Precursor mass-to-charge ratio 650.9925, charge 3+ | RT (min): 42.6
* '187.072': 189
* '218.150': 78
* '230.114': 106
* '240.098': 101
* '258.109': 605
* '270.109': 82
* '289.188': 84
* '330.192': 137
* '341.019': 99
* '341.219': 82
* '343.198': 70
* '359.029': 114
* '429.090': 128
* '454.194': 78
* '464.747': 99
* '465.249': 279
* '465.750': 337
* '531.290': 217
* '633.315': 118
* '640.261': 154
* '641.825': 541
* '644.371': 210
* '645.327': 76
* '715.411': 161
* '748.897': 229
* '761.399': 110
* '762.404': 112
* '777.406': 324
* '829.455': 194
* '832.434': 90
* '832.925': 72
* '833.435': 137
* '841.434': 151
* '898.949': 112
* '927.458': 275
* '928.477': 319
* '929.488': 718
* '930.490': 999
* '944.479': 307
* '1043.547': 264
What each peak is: 270.109 b3 | 748.897 y15 2+ | 777.406 y16 2+ | 832.434 y17-H2O 2+ | 832.925 y17-NH3 2+ | 841.434 y17 2+ | 898.949 y18 2+ | 927.458 y19 2+
First choice: PGDQGPLARPPASSEASTGR
ID confidence: 90%
Also possible: nothing close
Mods: none; Chemical formula: C80H131N27O30; Calculated monoisotopic mass: 1949.9555 Da; Error: +0.1 ppm; Cleavages seen: 5 of 19; Protein: Uncharacterized protein Rv0479c (Rv0479c, P9WKV7); Residues: 17-36; Species: Mycobacterium tuberculosis; Order not fixed by the main ion series: P6-R20

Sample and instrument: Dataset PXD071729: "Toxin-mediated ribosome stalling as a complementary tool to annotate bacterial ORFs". Sampled organism(s): Mycobacterium tuberculosis H37Rv. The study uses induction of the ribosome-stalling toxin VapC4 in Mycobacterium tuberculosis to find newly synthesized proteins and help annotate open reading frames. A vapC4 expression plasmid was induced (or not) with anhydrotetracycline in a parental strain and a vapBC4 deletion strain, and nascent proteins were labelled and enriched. The sample was digested using trypsin. Tandem mass spectra were obtained on Orbitrap Eclipse.